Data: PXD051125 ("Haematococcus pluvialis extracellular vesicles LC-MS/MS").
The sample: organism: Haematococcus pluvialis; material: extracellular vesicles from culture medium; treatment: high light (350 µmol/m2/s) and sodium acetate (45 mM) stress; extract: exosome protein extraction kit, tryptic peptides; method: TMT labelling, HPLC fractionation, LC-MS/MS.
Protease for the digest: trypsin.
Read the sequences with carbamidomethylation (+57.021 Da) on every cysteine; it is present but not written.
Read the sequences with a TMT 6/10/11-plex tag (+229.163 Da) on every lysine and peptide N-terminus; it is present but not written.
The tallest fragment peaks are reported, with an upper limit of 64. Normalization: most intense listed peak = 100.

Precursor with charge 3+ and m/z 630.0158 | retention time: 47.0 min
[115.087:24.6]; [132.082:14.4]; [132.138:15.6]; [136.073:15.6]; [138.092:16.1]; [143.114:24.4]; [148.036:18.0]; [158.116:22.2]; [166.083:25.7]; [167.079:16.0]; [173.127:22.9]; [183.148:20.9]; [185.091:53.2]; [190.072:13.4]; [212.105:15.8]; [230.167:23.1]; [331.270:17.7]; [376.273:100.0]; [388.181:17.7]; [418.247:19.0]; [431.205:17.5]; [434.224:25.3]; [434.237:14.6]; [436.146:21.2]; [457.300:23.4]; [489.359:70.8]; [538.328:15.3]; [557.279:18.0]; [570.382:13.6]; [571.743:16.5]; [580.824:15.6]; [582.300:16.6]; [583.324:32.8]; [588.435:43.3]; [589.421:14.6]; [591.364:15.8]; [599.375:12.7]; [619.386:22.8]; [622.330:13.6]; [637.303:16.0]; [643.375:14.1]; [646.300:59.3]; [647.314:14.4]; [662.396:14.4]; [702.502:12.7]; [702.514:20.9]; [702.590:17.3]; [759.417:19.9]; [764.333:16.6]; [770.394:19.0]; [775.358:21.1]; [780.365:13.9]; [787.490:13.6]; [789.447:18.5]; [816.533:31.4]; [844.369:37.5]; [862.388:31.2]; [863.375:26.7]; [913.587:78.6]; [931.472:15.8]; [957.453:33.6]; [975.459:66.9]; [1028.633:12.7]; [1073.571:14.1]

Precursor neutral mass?
Neutral mass = 3 × (m/z − 1.00728) = 1887.026 Da.

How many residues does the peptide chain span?
It contains 13 residues.

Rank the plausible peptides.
{"GM[+15.9949]PDESIPDLVLK": "firm"}

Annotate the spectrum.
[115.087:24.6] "unassigned"; [132.082:14.4] "unassigned"; [132.138:15.6] "unassigned"; [136.073:15.6] "unassigned"; [138.092:16.1] "unassigned"; [143.114:24.4] "unassigned"; [148.036:18.0] "unassigned"; [158.116:22.2] "unassigned"; [166.083:25.7] "unassigned"; [167.079:16.0] "unassigned"; [173.127:22.9] "unassigned"; [183.148:20.9] "unassigned"; [185.091:53.2] "unassigned"; [190.072:13.4] "unassigned"; [212.105:15.8] "unassigned"; [230.167:23.1] "cleaved tag"; [331.270:17.7] "unassigned"; [376.273:100.0] "y(1)"; [388.181:17.7] "unassigned"; [418.247:19.0] "unassigned"; [431.205:17.5] "unassigned"; [434.224:25.3] "b(2)"; [434.237:14.6] "unassigned"; [436.146:21.2] "unassigned"; [457.300:23.4] "y(6) 2+"; [489.359:70.8] "y(2)"; [538.328:15.3] "unassigned"; [557.279:18.0] "unassigned"; [570.382:13.6] "unassigned"; [571.743:16.5] "unassigned"; [580.824:15.6] "unassigned"; [582.300:16.6] "unassigned"; [583.324:32.8] "unassigned"; [588.435:43.3] "y(3)"; [589.421:14.6] "unassigned"; [591.364:15.8] "unassigned"; [599.375:12.7] "unassigned"; [619.386:22.8] "unassigned"; [622.330:13.6] "unassigned"; [637.303:16.0] "unassigned"; [643.375:14.1] "unassigned"; [646.300:59.3] "b(4)"; [647.314:14.4] "unassigned"; [662.396:14.4] "unassigned"; [702.502:12.7] "unassigned"; [702.514:20.9] "unassigned"; [702.590:17.3] "unassigned"; [759.417:19.9] "unassigned"; [764.333:16.6] "unassigned"; [770.394:19.0] "unassigned"; [775.358:21.1] "b(5)"; [780.365:13.9] "unassigned"; [787.490:13.6] "unassigned"; [789.447:18.5] "unassigned"; [816.533:31.4] "y(5)"; [844.369:37.5] "b(6)-H2O"; [862.388:31.2] "b(6)"; [863.375:26.7] "unassigned"; [913.587:78.6] "y(6)"; [931.472:15.8] "unassigned"; [957.453:33.6] "b(7)-H2O"; [975.459:66.9] "b(7)"; [1028.633:12.7] "unassigned"; [1073.571:14.1] "unassigned"

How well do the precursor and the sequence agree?
The error is -9.2 ppm, given a calculated m/z of 630.0216.

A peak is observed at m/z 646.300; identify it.
The peak at m/z 646.300 belongs to b(4), i.e. the first 4 residues (GMPD), charge 1+.

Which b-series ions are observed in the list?
b2, b4, b5, b6 and b7.

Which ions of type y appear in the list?
y1, y2, y3, y5 and y6.